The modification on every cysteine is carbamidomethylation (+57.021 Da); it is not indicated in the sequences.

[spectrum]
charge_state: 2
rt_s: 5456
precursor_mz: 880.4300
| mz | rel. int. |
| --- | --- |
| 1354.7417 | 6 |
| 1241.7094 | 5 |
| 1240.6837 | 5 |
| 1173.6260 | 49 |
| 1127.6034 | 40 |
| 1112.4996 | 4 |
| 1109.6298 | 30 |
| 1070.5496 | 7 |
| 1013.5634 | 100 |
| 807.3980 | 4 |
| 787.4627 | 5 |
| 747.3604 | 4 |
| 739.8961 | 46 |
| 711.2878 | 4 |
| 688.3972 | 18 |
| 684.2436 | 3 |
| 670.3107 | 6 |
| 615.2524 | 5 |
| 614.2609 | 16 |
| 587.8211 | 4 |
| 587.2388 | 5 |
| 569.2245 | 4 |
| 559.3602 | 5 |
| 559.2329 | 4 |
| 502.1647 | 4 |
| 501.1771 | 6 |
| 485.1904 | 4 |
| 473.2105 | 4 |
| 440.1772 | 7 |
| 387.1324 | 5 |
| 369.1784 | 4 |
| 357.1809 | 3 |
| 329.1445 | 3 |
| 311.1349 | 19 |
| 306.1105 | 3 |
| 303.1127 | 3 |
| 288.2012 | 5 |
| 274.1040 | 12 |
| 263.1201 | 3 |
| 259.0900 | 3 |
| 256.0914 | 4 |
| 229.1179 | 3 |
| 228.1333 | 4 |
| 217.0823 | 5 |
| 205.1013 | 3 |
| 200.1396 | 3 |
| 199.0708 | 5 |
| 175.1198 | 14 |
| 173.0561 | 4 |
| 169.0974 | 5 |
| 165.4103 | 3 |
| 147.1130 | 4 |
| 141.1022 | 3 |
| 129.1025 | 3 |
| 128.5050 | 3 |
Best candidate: ESGMNLNPEVEGTLIR isolated at M+1
Estimated confidence: high
Mods: none | Calculated monoisotopic mass: 1757.8618 Da | Taxon: Homo sapiens | Observed mass: 1758.845 Da (M+1 peak)
Ions assigned: y1 at 175.1198, y2 at 288.2012, y5 at 559.3602, y6 at 688.3972, y7 at 787.4627, y9 at 1013.5634, y10 at 1127.6034, y11 at 1240.6837, y12 at 1354.7417, b2 at 217.0823, b3 at 274.1040, b2-H2O at 199.0708, b3-H2O at 256.0914, b4-H2O at 387.1324, b5-H2O at 501.1771, b5-NH3 at 502.1647, b6-H2O at 614.2609, b6-NH3 at 615.2524, internal NL-CO at 200.1396, internal NL at 228.1333, internal EV at 229.1179, internal GMN at 303.1127

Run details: This one is from Homo sapiens. Experimental condition: material: cord blood-derived erythroid cells; fraction: SCX fraction 2; method: Q Exactive, label-free. Digest: trypsin. Fragmentation was carried out by HCD.